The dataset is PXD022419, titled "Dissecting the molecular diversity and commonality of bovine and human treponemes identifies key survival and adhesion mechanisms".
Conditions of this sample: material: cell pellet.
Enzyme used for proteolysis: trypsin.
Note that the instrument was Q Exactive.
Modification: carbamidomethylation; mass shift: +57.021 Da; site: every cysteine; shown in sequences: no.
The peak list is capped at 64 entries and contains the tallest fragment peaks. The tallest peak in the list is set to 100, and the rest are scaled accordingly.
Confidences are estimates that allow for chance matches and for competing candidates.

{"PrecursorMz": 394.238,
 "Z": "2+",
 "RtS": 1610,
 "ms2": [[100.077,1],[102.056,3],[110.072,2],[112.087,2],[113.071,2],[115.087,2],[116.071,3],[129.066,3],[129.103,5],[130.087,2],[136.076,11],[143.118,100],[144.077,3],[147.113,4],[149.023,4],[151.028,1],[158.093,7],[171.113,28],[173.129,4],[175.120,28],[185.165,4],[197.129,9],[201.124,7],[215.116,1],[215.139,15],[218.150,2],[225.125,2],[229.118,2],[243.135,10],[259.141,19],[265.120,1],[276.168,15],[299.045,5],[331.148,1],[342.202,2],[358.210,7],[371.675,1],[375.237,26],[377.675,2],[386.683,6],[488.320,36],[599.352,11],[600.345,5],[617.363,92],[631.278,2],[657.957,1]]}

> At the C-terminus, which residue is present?
Arginine, written R.

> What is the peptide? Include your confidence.
AVEIVTR
Reliability: secure, 99%

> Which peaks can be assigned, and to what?
immonium E 102.056; immonium R-NH3 112.087; a2 143.118; y1-NH3 158.093; b2 171.113; int(VT-CO) 173.129; y1 175.120; int(VT) 201.124; int(EI-CO) 215.139; int(EI-H2O) 225.125; int(VE) 229.118; int(EI) 243.135; y2-NH3 259.141; y2 276.168; int(VEI) 342.202; y3-NH3 358.210; y3 375.237; y4 488.320; y5-H2O 599.352; y5 617.363

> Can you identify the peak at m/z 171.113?
m/z 171.113, ion b2, the first 2 residues (AV), charge 1+.

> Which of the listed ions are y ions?
y1, y2, y3, y4 and y5.

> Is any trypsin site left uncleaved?
None.

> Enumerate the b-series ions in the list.
b2.